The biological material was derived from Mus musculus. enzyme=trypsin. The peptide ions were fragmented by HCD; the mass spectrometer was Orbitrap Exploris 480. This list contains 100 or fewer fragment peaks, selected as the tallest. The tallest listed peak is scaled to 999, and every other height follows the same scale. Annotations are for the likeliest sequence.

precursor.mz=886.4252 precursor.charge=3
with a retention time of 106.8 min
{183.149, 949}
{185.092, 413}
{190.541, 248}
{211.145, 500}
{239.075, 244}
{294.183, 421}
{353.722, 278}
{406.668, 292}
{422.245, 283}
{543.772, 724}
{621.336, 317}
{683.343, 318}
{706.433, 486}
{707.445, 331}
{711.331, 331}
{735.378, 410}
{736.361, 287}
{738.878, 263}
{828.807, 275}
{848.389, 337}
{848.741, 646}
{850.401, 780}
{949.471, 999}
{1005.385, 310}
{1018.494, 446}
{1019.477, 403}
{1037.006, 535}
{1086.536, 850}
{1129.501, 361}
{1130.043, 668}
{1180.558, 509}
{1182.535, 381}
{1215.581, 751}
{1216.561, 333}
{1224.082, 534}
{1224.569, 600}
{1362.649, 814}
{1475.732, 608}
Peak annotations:
m/z 294.183: y2 +FK
m/z 422.245: y3 +Q
m/z 621.336: y5 +AQ
m/z 735.378: y6 +N
m/z 850.401: y7 +D
m/z 949.471: y8 +V
m/z 1086.536: y9 +H
m/z 543.772: y9^2
m/z 1215.581: y10 +E
m/z 1362.649: y11 +F
m/z 1475.732: y12 +L
m/z 1037.006: y17^2
m/z 1130.043: y19^2 +GE
m/z 1180.558: y20^2 +T
m/z 1224.082: y21^2 +S
m/z 211.145: b2 +LP
m/z 1019.477: b10
m/z 1182.535: b11 +Y
m/z 183.149: a2
m/z 185.092: PS internal
Ranking:
  LPSTGEGTQ(deam)FYLFEHVDNAQQFK - moderate
  LPSTGEGTQFYLFEHVDNAQQFK via the M+1 peak - very weak
The 1 Da shift has two readings: isotope or deamidation.
From protein: Heme oxygenase 2 (Hmox2, O70252); Protein positions: 176-198; Species: Mus musculus; Observed mass: 2656.254 Da